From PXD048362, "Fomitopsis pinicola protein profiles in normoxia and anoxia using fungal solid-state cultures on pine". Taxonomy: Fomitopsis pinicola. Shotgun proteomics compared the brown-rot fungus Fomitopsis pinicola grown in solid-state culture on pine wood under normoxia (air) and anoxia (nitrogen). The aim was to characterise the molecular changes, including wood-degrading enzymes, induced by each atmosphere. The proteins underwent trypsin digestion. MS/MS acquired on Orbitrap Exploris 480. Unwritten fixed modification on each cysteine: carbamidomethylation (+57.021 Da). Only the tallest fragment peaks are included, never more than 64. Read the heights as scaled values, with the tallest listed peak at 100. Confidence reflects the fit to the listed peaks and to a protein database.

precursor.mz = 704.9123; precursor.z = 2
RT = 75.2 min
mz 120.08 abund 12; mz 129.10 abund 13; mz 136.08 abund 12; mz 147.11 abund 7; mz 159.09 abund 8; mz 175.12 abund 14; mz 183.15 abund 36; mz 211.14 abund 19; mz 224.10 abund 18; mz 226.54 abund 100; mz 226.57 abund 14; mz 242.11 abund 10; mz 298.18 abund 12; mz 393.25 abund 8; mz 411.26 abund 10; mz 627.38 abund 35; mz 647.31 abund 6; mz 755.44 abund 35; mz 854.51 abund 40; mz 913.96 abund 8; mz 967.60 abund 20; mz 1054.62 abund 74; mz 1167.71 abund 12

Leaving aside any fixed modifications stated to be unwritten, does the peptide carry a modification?
No, none to report.

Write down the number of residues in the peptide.
The peptide is 13 residues long.

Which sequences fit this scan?
GSPISLVQPEILR 0.99

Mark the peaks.
175.12	y1
183.15	int. PI-CO
211.14	int. PI
224.10	b3-H2O
242.11	b3
298.18	int. SPI
411.26	int. PISL
627.38	y5
755.44	y6
854.51	y7
967.60	y8
1054.62	y9
1167.71	y10

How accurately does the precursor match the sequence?
A theoretical m/z of 704.9116 puts the error at +1.1 ppm.

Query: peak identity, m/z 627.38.
The ion y5 gives the peak at m/z 627.38; it corresponds to the last 5 residues (PEILR), charge 1+.

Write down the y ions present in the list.
y1, y5, y6, y7, y8, y9 and y10.

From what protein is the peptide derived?
Ribosomal protein S9 (FOMPIDRAFT_1022053, S8FRK2, Fomitopsis schrenkii), residues 34 to 46.